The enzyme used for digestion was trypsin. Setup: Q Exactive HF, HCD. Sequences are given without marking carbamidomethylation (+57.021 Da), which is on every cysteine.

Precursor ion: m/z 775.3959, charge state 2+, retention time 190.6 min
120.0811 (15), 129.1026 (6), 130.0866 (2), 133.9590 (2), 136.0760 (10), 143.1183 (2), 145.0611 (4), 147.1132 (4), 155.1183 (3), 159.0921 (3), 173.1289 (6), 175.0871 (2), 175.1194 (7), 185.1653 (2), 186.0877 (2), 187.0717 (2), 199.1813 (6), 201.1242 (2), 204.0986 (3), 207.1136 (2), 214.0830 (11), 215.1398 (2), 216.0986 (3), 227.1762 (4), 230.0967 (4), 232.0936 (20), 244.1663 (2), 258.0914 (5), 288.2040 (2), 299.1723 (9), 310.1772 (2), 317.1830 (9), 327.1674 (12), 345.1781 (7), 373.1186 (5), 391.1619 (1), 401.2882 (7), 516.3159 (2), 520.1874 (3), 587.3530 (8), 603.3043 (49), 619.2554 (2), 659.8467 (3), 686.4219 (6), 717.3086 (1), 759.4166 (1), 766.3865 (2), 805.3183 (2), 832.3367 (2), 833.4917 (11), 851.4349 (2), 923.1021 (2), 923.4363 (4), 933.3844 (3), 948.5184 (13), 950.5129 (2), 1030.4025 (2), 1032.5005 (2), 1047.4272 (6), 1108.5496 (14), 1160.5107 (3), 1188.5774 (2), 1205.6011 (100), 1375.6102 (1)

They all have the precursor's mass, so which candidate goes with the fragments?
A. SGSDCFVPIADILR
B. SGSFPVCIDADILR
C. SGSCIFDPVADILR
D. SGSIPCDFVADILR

Candidate D: SGSIPCDFVADILR.

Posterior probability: 99%
Ions assigned: 175.1194 y1 +R, 288.2040 y2 +L, 401.2882 y3 +I, 516.3159 y4 +D, 587.3530 y5 +A, 686.4219 y6 +V, 833.4917 y7 +F, 948.5184 y8 +D, 1108.5496 y9 +C, 1205.6011 y10 +P, 603.3043 y10++, 659.8467 y11++ +I, 145.0611 b2 +SG, 232.0936 b3 +S, 345.1781 b4 +I, 1188.5774 y10-NH3, 214.0830 b3-H2O, 327.1674 b4-H2O, 204.0986 a3, 317.1830 a4, 766.3865 precursor-H2O++, 173.1289 int(SI-CO), 187.0717 int(AD), 199.1813 int(IL-CO), 201.1242 int(SI), 227.1762 int(IL), 230.0967 int(PC-CO), 258.0914 int(PC), 373.1186 int(PCD), 520.1874 int(PCDF), 619.2554 int(PCDFV), 120.0811 imm F